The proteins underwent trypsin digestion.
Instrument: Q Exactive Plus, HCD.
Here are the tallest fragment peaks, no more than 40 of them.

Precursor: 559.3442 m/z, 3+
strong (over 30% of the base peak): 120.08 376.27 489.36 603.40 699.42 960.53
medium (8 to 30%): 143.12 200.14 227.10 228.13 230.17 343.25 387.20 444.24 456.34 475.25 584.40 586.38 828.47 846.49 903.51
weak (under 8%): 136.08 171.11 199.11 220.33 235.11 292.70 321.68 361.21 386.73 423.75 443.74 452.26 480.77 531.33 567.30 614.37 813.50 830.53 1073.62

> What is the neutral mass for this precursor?
The calculation (m/z − 1.00728) × 3 returns 1675.011 Da.

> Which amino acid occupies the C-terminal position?
It is lysine (K).

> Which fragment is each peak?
{"376.27": "y1", "489.36": "y2", "603.40": "y3", "830.53": "y6", "343.25": "b1", "456.34": "b2", "584.40": "b3", "699.42": "b4", "846.49": "b5", "903.51": "b6", "960.53": "b7", "1073.62": "b8", "586.38": "y3-NH3", "813.50": "y6-NH3", "143.12": "internal-GL-CO", "171.11": "internal-GL", "200.14": "internal-LN-CO", "228.13": "internal-LN", "120.08": "imm. F", "230.17": "tag ion"}

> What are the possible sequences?
[+229.1629]-ILQDFGGLNIK[+229.1629]
Assignment confidence: very strong, 99%

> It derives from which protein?
Cytidine deaminase (DQK91_14575, A0A6P1ZG99), residues 153 to 163.

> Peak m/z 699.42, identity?
m/z 699.42 represents b4, namely the first 4 residues (ILQD), charge 1+.

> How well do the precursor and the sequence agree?
Compared with the calculated m/z (559.3431), the error amounts to +2.0 ppm.

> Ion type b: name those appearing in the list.
b1, b2, b3, b4, b5, b6, b7 and b8.